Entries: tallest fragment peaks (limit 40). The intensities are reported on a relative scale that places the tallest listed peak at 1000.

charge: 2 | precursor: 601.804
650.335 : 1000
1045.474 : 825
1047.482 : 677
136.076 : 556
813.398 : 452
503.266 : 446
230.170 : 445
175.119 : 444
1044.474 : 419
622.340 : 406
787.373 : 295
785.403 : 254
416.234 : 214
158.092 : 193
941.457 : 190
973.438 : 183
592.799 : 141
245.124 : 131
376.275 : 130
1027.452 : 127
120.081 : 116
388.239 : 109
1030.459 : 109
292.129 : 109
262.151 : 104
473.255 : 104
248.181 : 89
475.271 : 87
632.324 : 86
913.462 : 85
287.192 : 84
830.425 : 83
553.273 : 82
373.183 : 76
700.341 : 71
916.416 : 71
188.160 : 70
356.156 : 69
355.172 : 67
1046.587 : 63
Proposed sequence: (tmt)-GESFYQSR (prob. 0.99)
Mods: a TMT 6/10/11-plex tag on the N-terminus | Elemental formula: C50[13C]4H80N13[15N]O17 | Share of listed intensity explained: 67% | Backbone bonds with an ion: 7 of 7 | From protein: Probable arginine--tRNA ligase, cytoplasmic (ArgRS, Q9VXN4) | Taxon: Drosophila melanogaster | Observed mass: 1201.593 Da
Peak annotations: 120.081 (Imm-F); 136.076 (Imm-Y); 158.092 (y1-NH3); 175.119 (y1); 230.170 (intact tag); 245.124 (y2-NH3); 262.151 (y2); 287.192 (b1); 292.129 (int YQ); 373.183 (y3-NH3); 388.239 (a2); 416.234 (b2); 475.271 (a3); 503.266 (b3); 553.273 (y4); 592.799 (prec-H2O^2); 622.340 (a4); 632.324 (b4-H2O); 650.335 (b4); 700.341 (y5); 785.403 (a5); 787.373 (y6); 813.398 (b5); 913.462 (a6); 916.416 (y7); 941.457 (b6)

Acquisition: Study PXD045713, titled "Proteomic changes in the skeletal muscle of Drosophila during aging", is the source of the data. Sample organism: Drosophila melanogaster. The sample: run type: fraction series; strain: w1118; material: thorax (skeletal muscle), male; mixed conditions: age 1 week and 8 weeks; fraction: 12. The sample was digested using trypsin. Setup: Orbitrap Fusion, HCD.